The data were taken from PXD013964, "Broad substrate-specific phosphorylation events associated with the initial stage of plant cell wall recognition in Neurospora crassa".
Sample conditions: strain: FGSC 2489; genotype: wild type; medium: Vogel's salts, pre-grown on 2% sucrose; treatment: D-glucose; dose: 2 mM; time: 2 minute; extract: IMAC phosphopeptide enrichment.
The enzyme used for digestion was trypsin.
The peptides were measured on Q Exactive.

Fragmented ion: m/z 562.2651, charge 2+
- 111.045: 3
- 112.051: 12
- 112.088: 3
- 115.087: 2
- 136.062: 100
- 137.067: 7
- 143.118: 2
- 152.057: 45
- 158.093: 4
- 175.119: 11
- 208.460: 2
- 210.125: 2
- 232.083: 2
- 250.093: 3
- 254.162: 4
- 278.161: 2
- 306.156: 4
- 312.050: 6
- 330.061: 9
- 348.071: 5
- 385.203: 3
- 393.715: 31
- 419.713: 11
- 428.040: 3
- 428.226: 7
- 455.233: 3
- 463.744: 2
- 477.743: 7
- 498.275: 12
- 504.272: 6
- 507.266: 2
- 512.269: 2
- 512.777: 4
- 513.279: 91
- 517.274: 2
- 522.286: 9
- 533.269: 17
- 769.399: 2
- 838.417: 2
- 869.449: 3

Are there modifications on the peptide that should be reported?
Yes. On the peptide: phosphorylation on S3.

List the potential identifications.
VAS[Phospho]PRPSSSR 99%

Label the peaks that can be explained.
immonium R-NH3 = 112.088; a2+ = 143.118; y1-NH3+ = 158.093; y1+ = 175.119; y7-NH3++ = 385.203; y7++ = 393.715; y8-H3PO4++ = 428.226; y9-H3PO4++ = 463.744; precursor-H3PO4++ = 513.279; y5+ = 533.269; y7-NH3+ = 769.399

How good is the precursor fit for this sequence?
Error in ppm: -2.3 (calculated m/z 562.2664).

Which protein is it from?
Altered inheritance of mitochondria protein 21 (NCU04757, Q7S696), residues 324 to 333.

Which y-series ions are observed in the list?
y1, y5 and y7.

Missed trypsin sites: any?
None.